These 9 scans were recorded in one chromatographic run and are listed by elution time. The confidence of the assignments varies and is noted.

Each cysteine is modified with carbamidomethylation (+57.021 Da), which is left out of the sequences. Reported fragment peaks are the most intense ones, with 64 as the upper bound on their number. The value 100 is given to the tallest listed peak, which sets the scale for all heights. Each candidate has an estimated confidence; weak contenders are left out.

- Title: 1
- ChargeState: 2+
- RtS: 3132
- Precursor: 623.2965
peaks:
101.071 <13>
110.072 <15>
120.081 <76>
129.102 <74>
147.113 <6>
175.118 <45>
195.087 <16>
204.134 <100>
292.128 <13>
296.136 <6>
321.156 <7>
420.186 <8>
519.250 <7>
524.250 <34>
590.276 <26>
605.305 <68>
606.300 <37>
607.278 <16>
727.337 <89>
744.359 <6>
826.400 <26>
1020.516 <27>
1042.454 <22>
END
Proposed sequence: SGFQVHAEADGK
P(correct): 99%
Next best: none close
Molecular formula: C53H80N16O19 | Precursor error: -0.1 ppm | Bond coverage: 6 of 11
Annotation: y2 204.13; y7 727.34; F immonium 120.08; y1-H2O 129.10; y8 826.40; y6 590.28; b10 1042.45; H immonium 110.07; b3 292.13; Q immonium 101.07; b4 420.19; b5 519.25; y1 147.11

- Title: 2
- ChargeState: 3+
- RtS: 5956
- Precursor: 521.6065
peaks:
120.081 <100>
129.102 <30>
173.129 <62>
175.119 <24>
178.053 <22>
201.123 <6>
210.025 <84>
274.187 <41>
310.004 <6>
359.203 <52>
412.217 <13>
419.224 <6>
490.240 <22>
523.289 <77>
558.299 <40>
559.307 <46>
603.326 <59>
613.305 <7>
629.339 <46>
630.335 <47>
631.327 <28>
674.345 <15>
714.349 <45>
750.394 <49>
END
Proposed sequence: RGEFLFVTGHSGAGK
P(correct): 90%
Next best: none close
Molecular formula: C70H107N21O20 | Precursor error: -1.6 ppm | Bond coverage: 6 of 14
Annotation: F immonium 120.08; b5 603.33; b6 750.39; y8 714.35; y1-H2O 129.10; b4 490.24; y7 613.31; y5 419.22

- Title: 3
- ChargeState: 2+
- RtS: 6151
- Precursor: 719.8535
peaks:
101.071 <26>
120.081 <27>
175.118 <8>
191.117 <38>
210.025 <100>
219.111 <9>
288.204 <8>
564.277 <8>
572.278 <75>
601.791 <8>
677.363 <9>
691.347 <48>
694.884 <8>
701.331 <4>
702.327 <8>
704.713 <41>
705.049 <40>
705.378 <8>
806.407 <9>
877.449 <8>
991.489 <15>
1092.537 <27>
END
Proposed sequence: AFQTNAELMNTAK
P(correct): 70%
Next best: AFQTNAEIMNTAK, 25%
Mass alone cannot separate the I and L versions.
Annotation, assuming the first: a2 191.12; F immonium 120.08; y10 1092.54; Q immonium 101.07; y9 991.49; y7 806.41; b2 219.11; y6 677.36; y11-H2O 2+ 601.79; y8 877.45; y5 564.28

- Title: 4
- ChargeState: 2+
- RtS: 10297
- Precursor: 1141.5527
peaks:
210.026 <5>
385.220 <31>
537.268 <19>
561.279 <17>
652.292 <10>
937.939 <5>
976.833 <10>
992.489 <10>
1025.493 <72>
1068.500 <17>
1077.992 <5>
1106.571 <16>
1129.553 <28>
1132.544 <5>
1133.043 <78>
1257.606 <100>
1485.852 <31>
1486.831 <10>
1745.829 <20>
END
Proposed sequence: RLDANFFQHQPYLDEFNK
P(correct): 90%
Next best: none close
Molecular formula: C105H148N28O30 | Precursor error: -0.3 ppm | Bond coverage: 8 of 17
Annotation: b10 1257.61; precursor-NH3 2+ 1133.04; y8 1025.49; b3 385.22; b9 1129.55; b14 1745.83; y4 537.27; b17 2+ 1068.50; b8 992.49; y5 652.29; b15 2+ 937.94; precursor-H2O 2+ 1132.54

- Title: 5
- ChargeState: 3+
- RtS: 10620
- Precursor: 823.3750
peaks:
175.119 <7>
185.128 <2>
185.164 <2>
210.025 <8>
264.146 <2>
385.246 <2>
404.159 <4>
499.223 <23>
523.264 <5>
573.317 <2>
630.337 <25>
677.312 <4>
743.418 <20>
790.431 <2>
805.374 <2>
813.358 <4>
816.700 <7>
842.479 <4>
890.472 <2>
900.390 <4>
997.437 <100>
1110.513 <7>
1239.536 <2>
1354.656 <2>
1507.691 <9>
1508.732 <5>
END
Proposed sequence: ALEYADQM(ox)GYTVIPSCSYVER
P(correct): 60%
Next best: ALEYAEEMGYTVIPSCSYVER selected as M+1, 30%
More than one sequence is compatible with the scan.
Annotation, assuming the first: y8 997.44; y8 2+ 499.22; y9 1110.51; y1 175.12; y7 900.39; y6 813.36; b2 185.13

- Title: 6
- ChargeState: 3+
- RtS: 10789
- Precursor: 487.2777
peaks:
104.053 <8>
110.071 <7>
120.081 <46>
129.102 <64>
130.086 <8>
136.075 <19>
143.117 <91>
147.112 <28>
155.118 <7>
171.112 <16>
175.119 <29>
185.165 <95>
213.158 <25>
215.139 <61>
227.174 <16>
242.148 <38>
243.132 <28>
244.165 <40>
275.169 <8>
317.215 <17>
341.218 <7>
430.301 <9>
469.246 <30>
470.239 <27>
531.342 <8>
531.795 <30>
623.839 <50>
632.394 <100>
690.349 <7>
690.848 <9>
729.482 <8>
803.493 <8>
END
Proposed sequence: IQVMADGLTTLGIK
P(correct): 99%
Next best: none close
Molecular formula: C64H114N16O20S | Precursor error: -0.2 ppm | Bond coverage: 7 of 13
Annotation: y6 632.39; y1-H2O 129.10; b2 242.15; y1 147.11; y3 317.22; y4 430.30; M immonium 104.05; y1-NH3 130.09; y5 531.34; b3 341.22

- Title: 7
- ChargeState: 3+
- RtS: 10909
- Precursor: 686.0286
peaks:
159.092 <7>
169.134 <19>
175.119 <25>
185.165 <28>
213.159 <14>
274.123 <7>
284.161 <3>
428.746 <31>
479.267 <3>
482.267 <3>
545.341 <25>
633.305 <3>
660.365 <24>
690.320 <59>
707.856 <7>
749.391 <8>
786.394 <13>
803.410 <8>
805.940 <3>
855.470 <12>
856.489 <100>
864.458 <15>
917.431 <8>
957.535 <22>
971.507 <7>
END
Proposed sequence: ICTPLGSAEGLTPVDGVTLR
P(correct): 90%
Next best: none close
Molecular formula: C88H150N24O30S | Precursor error: -1.5 ppm | Bond coverage: 6 of 19
Annotation: y8 856.49; y8 2+ 428.75; y1 175.12; y5 545.34; y6 660.37; y9 957.54; b2 274.12; y9 2+ 479.27

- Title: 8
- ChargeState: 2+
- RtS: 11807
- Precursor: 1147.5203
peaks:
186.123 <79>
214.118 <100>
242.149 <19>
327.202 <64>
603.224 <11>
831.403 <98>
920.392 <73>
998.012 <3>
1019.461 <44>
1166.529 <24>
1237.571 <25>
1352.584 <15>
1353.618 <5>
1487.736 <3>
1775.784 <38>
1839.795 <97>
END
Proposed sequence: NVLQPM(ox)GWDAFGMPAENAAMK
P(correct): 90%
Next best: none close
Molecular formula: C100H152N26O30S3 | Precursor error: -3.0 ppm | Bond coverage: 8 of 20
Annotation: b2 214.12; y8 831.40; y17 1839.80; a2 186.12; y17 2+ 920.39; b3 327.20; y10 1019.46; y17-CH4SO 1775.78; y12 1237.57; y11 1166.53; internal LQ 242.15; y13 1352.58; internal PM(ox)GWD 603.22

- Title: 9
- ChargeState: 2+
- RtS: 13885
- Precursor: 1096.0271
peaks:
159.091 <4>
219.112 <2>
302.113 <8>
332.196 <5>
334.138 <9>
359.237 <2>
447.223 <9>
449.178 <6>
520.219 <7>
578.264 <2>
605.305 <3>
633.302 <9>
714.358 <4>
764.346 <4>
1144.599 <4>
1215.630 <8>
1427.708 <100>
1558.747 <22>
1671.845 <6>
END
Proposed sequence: WDFALMPDASQEQALEALR
P(correct): 90%
Next best: none close
Molecular formula: C97H147N25O31S | Precursor error: -0.9 ppm | Bond coverage: 8 of 18
Annotation: y13 1427.71; y14 1558.75; internal DFAL 447.22; internal DFA 334.14; b5 633.30; b2 302.11; y11 1215.63; b4 520.22; y15 1671.85; b3 449.18; internal FAL 332.20; W immonium 159.09; y13 2+ 714.36; y10 1144.60; b6 764.35; a5 605.31; internal FA 219.11; y3 359.24

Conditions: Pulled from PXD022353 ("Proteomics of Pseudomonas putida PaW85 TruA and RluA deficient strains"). Sample species: Pseudomonas putida KT2440. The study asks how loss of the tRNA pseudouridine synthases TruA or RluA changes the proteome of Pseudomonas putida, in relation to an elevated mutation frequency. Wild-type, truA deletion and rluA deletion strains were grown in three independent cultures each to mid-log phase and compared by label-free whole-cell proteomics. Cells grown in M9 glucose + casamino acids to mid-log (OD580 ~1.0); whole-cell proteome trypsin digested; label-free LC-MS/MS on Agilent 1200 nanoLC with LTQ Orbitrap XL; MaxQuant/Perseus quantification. Cleavage enzyme: trypsin. Mass spectrometer: LTQ Orbitrap XL.